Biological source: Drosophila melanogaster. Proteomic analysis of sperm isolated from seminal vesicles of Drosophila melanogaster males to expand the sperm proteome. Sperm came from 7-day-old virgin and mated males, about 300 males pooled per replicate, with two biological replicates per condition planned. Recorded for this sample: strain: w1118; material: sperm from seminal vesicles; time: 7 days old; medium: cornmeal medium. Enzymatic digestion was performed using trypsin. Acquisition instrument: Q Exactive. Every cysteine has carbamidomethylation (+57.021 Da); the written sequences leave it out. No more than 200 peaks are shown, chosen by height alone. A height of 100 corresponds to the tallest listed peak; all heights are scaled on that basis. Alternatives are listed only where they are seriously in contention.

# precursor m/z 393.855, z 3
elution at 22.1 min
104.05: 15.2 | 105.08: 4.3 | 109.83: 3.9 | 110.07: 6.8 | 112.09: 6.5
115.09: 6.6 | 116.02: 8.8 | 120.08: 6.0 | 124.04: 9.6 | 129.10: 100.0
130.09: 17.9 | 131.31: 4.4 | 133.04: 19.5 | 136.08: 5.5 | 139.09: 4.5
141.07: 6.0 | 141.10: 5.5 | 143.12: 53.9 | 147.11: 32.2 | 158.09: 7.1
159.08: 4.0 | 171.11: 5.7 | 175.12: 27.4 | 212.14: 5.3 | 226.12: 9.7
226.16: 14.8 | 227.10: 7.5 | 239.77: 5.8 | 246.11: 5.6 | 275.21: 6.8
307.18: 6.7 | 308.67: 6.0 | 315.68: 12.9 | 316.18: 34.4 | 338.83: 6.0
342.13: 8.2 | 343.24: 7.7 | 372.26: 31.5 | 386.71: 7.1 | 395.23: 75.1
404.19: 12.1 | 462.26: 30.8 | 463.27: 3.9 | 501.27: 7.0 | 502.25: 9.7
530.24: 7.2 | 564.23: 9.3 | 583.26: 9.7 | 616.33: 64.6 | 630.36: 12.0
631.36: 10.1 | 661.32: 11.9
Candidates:
1) M[+15.9949]KGACPEDKK [90%]
PTMs: oxidation on M1; Bond coverage: 4 of 9; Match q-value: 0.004; Observed mass: 1178.543 Da; Order not shown by the fragments: M1-A4, P6-D8
Peak identities: 104.05 is immonium M; 129.10 is y1-H2O; 130.09 is y1-NH3; 133.04 is immonium C(cam); 147.11 is y1; 212.14 is b2-CH4SO; 275.21 is y2; 308.67 is y5++; 342.13 is PED internal; 404.19 is b4; 501.27 is y4-H2O; 502.25 is y4-NH3; 564.23 is b5; 616.33 is y5